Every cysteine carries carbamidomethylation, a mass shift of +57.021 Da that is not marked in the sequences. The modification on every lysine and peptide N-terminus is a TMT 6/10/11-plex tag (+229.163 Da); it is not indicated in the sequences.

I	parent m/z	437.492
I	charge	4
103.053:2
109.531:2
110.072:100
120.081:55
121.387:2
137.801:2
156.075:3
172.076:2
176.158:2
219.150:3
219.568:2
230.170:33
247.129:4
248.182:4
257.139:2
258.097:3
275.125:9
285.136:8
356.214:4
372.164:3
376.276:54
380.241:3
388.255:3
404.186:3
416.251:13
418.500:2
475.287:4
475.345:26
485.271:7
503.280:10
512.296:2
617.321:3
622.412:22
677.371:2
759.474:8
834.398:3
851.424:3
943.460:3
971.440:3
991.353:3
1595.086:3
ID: WSNSFHHFVK (prob. 99%)
Calculated monoisotopic mass: 1745.9408 Da | Share of listed intensity explained: 88% | From protein: Mitogen-activated protein kinase kinase kinase kinase 3 (MAP4K3, Q8IVH8) | Protein positions: 242-251 | Species: Homo sapiens | Neutral mass: 1745.939 Da | Order taken from the database: S4-F5
Annotation: 376.276 -> y1+, 475.345 -> y2+, 622.412 -> y3+, 759.474 -> y4+, 380.241 -> y4++, 416.251 -> b1+, 503.280 -> b2+, 617.321 -> b3+, 851.424 -> b5+, 485.271 -> b2-H2O+, 834.398 -> b5-NH3+, 388.255 -> a1+, 475.287 -> a2+, 247.129 -> HH-CO internal, 257.139 -> FH-CO internal, 275.125 -> HH internal, 285.136 -> FH internal, 372.164 -> SFH internal, 110.072 -> immonium H, 120.081 -> immonium F, 230.170 -> tag ion

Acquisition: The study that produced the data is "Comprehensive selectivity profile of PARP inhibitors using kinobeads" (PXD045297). Derived from Homo sapiens. Protease used: trypsin.